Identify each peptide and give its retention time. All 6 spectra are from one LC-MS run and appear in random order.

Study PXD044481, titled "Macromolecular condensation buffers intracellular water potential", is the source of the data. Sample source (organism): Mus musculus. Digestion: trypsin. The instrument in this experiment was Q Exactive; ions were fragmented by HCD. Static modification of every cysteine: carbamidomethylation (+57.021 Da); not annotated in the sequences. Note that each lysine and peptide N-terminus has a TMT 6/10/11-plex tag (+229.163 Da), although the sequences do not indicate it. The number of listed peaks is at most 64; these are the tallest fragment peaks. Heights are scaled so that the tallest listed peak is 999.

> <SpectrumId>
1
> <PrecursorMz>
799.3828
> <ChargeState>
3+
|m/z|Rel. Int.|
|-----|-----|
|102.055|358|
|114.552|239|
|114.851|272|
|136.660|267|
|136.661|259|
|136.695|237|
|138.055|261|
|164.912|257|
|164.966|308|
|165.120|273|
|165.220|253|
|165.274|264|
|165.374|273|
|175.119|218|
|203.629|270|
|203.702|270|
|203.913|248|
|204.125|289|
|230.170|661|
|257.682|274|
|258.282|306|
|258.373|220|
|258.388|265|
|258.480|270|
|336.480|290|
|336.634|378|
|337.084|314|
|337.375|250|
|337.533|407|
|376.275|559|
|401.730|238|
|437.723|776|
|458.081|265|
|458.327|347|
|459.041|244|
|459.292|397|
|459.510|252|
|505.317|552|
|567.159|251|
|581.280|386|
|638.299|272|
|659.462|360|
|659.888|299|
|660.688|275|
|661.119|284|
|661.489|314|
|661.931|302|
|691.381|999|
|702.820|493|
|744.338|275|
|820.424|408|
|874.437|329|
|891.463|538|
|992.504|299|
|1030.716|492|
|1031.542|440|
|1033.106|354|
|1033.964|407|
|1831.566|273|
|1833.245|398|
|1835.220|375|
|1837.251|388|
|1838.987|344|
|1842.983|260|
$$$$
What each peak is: {"376.28": "y1 +K", "505.32": "y2 +E", "691.38": "y4 +GE", "820.42": "y5 +E", "891.46": "y6 +A", "992.50": "y7 +T", "874.44": "b5", "437.72": "b5++", "581.28": "b8++ +SAE", "638.30": "b9++ +N", "702.82": "b10++ +E", "744.34": "b11-H2O++", "102.06": "imm. E", "230.17": "whole tag"}
Putative peptide: RMQNDSAENETAEGEEK
Match confidence: 99%
RT: 45.8 min

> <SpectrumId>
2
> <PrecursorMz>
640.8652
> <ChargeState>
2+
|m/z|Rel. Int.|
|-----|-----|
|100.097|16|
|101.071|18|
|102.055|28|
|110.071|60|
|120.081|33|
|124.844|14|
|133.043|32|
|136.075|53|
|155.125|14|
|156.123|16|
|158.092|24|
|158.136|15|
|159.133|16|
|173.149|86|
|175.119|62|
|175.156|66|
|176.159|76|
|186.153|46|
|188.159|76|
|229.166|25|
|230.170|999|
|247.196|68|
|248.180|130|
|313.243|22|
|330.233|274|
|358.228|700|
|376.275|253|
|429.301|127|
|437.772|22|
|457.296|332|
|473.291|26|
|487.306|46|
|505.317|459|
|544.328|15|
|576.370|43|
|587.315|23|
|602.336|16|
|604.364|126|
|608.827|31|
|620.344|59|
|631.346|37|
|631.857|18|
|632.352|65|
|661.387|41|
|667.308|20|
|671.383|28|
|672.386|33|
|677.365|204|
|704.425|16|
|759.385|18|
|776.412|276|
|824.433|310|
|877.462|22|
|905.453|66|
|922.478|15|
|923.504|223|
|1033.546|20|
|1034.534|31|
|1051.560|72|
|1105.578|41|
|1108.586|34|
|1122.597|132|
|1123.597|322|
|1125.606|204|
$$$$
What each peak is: {"376.28": "y1 +K", "505.32": "y2 +E", "620.34": "y3 +D", "677.37": "y4 +G", "824.43": "y5 +F", "923.50": "y6 +V", "358.23": "b1 +Q", "457.30": "b2 +V", "604.36": "b3 +F", "661.39": "b4 +G", "776.41": "b5 +D", "905.45": "b6 +E", "487.31": "y2-H2O", "602.34": "y3-H2O", "759.39": "b5-NH3", "330.23": "a1", "429.30": "a2", "576.37": "a3", "877.46": "a6", "631.86": "precursor-H2O++", "632.35": "precursor-NH3++", "101.07": "imm. Q", "102.06": "imm. E", "120.08": "imm. F", "230.17": "whole tag"}
Putative peptide: QVFGDEK
Match confidence: 99%
RT: 72.7 min

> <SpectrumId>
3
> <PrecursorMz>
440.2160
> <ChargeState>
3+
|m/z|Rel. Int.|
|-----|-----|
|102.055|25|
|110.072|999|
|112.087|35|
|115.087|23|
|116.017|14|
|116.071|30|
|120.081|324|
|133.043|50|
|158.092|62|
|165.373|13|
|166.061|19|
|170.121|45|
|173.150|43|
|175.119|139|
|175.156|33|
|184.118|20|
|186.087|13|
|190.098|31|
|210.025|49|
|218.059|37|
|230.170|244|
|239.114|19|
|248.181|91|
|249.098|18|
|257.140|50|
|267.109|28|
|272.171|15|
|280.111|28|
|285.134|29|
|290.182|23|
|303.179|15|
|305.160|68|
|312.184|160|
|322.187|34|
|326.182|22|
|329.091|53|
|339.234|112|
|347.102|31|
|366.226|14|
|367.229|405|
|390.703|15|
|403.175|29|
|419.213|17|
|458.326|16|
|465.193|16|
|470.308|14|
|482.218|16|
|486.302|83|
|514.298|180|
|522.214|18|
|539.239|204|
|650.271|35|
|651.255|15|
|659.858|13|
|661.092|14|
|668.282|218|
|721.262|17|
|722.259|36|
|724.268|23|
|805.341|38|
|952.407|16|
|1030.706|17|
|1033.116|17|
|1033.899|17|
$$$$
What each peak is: {"175.12": "y1 +R", "322.19": "y2 +F", "482.22": "y3 +C", "539.24": "y4 +G", "668.28": "y5 +E", "805.34": "y6 +H", "403.18": "y6++", "952.41": "y7 +F", "367.23": "b1 +H", "184.12": "b1++", "514.30": "b2 +F", "326.18": "b3++ +H", "390.70": "b4++ +E", "419.21": "b5++ +G", "158.09": "y1-NH3", "305.16": "y2-NH3", "465.19": "y3-NH3", "522.21": "y4-NH3", "650.27": "y5-H2O", "651.26": "y5-NH3", "339.23": "a1", "486.30": "a2", "218.06": "internal GC", "239.11": "internal HE-CO", "249.10": "internal HE-H2O", "257.14": "internal FH-CO", "267.11": "internal HE", "285.13": "internal FH", "329.09": "internal EGC-H2O", "347.10": "internal EGC", "102.06": "imm. E", "110.07": "imm. H", "112.09": "imm. R-NH3", "120.08": "imm. F", "133.04": "imm. C(cam)", "230.17": "whole tag"}
Putative peptide: HFHEGCFR
Match confidence: 99%
RT: 50.4 min

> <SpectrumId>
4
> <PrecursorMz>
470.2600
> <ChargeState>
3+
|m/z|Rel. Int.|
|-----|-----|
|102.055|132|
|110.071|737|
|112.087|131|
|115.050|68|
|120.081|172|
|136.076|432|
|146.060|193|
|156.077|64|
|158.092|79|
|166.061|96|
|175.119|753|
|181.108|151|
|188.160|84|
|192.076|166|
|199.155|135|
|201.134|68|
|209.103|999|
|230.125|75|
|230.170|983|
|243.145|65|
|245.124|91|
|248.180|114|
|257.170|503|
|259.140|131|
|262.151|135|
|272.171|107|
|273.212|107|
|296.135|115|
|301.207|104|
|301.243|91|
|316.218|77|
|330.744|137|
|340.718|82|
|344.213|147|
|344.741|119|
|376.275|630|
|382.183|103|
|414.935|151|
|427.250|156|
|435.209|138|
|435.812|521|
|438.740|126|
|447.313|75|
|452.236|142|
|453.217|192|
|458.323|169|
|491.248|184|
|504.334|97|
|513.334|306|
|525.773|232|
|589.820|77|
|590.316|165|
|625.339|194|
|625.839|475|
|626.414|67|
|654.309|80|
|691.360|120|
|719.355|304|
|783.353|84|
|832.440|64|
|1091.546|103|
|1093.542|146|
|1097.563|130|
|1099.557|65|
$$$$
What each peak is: {"376.28": "y1 +K", "513.33": "y2 +H", "257.17": "y2++", "626.41": "y3 +L", "344.21": "b1 +N", "491.25": "b2 +M(ox)", "654.31": "b3 +Y", "783.35": "b4 +E", "427.25": "b2-CH4SO", "590.32": "b3-CH4SO", "719.36": "b4-CH4SO", "832.44": "b5-CH4SO", "316.22": "a1", "102.06": "imm. E", "110.07": "imm. H", "136.08": "imm. Y", "230.17": "whole tag"}
Putative peptide: NM(ox)YELHK
Match confidence: 99%
RT: 58.7 min

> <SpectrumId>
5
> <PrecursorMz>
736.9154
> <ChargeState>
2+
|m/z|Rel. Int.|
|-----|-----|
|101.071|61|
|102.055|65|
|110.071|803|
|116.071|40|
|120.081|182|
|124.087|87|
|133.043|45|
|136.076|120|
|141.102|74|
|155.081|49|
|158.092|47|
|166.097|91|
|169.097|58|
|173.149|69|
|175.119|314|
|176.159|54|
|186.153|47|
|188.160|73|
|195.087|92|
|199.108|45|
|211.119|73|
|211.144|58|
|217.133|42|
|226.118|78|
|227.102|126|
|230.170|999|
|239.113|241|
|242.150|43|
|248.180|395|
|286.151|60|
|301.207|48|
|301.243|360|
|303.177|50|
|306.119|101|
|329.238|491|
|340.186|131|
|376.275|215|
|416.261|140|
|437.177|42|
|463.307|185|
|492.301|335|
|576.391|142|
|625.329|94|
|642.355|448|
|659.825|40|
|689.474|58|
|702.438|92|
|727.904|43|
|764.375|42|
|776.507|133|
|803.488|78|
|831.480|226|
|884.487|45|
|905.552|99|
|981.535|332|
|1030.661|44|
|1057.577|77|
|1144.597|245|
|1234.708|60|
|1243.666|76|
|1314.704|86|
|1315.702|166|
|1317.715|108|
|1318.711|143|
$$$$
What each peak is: {"175.12": "y1 +R", "303.18": "y2 +Q", "416.26": "y3 +L", "642.36": "y5 +PE", "884.49": "y7 +LE", "981.54": "y8 +P", "1144.60": "y9 +Y", "329.24": "b1 +V", "492.30": "b2 +Y", "702.44": "b4 +PL", "831.48": "b5 +E", "1057.58": "b7 +PE", "158.09": "y1-NH3", "286.15": "y2-NH3", "625.33": "y5-NH3", "301.24": "a1", "803.49": "a5", "340.19": "internal PLE", "101.07": "imm. Q", "102.06": "imm. E", "136.08": "imm. Y", "230.17": "whole tag"}
Putative peptide: VYPLEPELQR
Match confidence: 99%
RT: 104.4 min

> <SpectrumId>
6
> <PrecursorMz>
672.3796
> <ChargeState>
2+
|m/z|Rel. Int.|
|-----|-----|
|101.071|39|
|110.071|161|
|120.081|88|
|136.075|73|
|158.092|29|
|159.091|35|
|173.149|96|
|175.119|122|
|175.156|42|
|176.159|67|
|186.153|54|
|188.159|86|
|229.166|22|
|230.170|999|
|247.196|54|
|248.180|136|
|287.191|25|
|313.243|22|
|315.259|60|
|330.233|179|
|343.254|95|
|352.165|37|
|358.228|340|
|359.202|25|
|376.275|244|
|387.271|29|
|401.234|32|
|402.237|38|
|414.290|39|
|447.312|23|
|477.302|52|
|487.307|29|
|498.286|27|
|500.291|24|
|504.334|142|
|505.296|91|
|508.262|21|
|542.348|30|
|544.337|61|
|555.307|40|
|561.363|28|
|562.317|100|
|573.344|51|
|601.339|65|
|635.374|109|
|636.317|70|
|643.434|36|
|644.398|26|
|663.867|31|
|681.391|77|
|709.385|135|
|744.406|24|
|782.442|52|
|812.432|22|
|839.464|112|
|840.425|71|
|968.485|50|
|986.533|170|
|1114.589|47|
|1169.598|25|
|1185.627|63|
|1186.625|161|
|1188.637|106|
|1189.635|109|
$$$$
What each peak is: {"376.28": "y1 +K", "504.33": "y2 +Q", "635.37": "y3 +M", "782.44": "y4 +F", "839.46": "y5 +G", "986.53": "y6 +F", "358.23": "b1 +Q", "505.30": "b2 +F", "562.32": "b3 +G", "709.39": "b4 +F", "840.43": "b5 +M", "968.49": "b6 +Q", "487.31": "y2-NH3", "330.23": "a1", "477.30": "a2", "681.39": "a4", "812.43": "a5", "663.87": "precursor-NH3++", "352.17": "internal FGF", "101.07": "imm. Q", "120.08": "imm. F", "230.17": "whole tag"}
Putative peptide: QFGFMQK
Match confidence: 99%
RT: 105.5 min